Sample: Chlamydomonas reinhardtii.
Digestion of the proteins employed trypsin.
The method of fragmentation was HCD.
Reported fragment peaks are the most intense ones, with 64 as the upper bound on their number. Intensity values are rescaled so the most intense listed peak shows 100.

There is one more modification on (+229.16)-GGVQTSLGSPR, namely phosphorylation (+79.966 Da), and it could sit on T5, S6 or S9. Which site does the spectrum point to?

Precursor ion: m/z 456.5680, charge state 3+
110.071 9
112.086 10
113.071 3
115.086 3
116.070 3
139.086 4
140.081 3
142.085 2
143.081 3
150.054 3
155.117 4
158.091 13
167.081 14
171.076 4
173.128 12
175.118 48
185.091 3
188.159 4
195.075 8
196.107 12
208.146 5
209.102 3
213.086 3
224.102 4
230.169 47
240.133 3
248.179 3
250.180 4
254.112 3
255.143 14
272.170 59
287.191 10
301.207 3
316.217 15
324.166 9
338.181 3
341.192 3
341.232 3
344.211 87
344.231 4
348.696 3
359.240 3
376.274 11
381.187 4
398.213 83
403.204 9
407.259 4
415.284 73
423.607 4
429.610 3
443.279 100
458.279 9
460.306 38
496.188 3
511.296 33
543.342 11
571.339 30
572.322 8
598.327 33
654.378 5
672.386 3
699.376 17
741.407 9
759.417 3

y(4) at 496.188 and b(6) at 759.417 can be matched with the modification on S9, but not with it on S6. Ion(s) y(4) at 496.188, b(5) at 672.386 and b(6) at 759.417: match for S9, no match for T5. The site turns out to be S9: (+229.16)-GGVQTSLGS(+79.97)PR.

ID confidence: very strong, 99%
Annotation: 443.279 = b(3), 344.211 = b(2), 398.213 = y(4)-H3PO4, 415.284 = a(3), 272.170 = y(2), 175.118 = y(1), 230.169 = intact tag, 598.327 = y(6)-H3PO4, 511.296 = y(5)-H3PO4, 571.339 = b(4), 699.376 = y(7)-H3PO4, 316.217 = a(2), 255.143 = y(2)-NH3, 158.091 = y(1)-NH3, 543.342 = a(4), 287.191 = b(1), 112.086 = immonium R-NH3, 741.407 = b(6)-H2O, 654.378 = b(5)-H2O, 672.386 = b(5), 341.192 = y(3)-H3PO4, 496.188 = y(4), 759.417 = b(6)